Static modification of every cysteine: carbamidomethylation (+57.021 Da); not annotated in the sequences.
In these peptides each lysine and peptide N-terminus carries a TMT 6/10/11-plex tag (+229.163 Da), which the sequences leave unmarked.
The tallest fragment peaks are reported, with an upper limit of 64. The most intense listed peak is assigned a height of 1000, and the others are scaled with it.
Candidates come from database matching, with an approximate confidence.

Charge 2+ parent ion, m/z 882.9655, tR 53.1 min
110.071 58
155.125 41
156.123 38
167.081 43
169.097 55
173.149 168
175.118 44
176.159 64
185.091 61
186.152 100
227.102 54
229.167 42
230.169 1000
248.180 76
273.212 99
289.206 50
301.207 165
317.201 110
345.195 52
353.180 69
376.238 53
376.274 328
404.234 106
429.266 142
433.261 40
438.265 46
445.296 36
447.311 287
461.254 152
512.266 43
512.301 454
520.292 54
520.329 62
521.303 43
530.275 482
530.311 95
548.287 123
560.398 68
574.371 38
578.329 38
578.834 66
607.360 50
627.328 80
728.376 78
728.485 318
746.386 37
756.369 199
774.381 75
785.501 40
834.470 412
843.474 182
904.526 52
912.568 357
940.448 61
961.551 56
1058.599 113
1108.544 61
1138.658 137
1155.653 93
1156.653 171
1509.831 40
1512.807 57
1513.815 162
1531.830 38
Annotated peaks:
- 376.274: y1
- 520.329: y3
- 607.360: y4
- 904.526: y7
- 961.551: y8
- 1058.599: y9
- 1155.653: y10
- 578.329: y10++
- 301.207: b1
- 429.266: b2
- 445.296: y2-H2O
- 512.301: b3-H3PO4
- 940.448: b7-H2O
- 273.212: a1
- 230.169: cleaved tag
Peptide call: AQT[Phospho]PPGPSLSGSK (99%)
Modified residues: phosphorylation on T3 | Molecular formula: C68[13C]8H128N17[15N]2O26P | Theoretical neutral mass: 1763.9225 Da | Precursor error: -3.4 ppm | Backbone bonds with an ion: 9 of 12 | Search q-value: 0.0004 | Source protein: Serine/arginine repetitive matrix protein 2 (SRRM2, Q9UQ35) | Location: 1001-1013

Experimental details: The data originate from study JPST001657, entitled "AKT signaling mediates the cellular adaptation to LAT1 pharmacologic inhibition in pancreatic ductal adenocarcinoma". Origin (species): Homo sapiens. Proteins were proteolysed with trypsin. For these measurements the instrument was Q Exactive.